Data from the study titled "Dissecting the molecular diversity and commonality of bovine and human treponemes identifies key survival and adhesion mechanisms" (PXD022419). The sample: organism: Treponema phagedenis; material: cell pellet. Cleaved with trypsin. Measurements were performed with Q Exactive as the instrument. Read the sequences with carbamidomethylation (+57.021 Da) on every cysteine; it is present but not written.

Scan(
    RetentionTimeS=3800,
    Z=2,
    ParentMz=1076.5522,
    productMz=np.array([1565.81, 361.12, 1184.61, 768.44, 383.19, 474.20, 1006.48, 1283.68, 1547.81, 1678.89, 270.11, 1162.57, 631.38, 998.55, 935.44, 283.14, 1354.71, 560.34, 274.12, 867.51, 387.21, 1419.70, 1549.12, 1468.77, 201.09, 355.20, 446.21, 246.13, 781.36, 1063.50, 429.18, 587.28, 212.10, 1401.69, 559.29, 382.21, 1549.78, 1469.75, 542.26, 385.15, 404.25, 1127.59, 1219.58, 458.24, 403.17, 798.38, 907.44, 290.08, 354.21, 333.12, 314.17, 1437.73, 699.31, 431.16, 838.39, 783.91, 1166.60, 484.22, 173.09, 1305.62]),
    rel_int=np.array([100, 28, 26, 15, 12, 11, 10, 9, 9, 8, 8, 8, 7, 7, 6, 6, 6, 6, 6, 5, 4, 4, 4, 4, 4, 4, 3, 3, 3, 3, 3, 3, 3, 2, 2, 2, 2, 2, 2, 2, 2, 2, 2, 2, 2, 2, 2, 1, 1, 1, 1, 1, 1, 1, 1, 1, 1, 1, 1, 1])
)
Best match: AECLLPNAVGEMVHAGVGSIK, high
PTMs: only the fixed ones
Elemental formula: C92H154N26O29S2
Precursor error: +3.8 ppm
Share of listed intensity explained: 77%
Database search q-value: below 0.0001
Protein match: Nucleotidyl transferase domain-containing protein (FUT82_15020, A0A0B7GYW3)
Order not fixed by the main ion series: A1-E2, G16-V17, G18-K21
Labelled peaks: 1565.81 y16, 361.12 b3, 1184.61 y12, 768.44 y8, 474.20 b4, 1283.68 y13, 1547.81 y16-H2O, 1678.89 y17, 631.38 y7, 998.55 y10, 283.14 PNA internal, 1354.71 y14, 560.34 y6, 274.12 CL internal, 867.51 y9, 387.21 CLL internal, 1468.77 y15, 201.09 b2, 446.21 a4, 246.13 CL-CO internal, 587.28 b5, 212.10 PN internal, 559.29 a5, 382.21 PNAV internal, 385.15 ECL-H2O internal, 404.25 y4, 1127.59 y11, 403.17 ECL internal, 798.38 b7, 290.08 EC internal, 333.12 a3, 1166.60 y12-H2O, 173.09 a2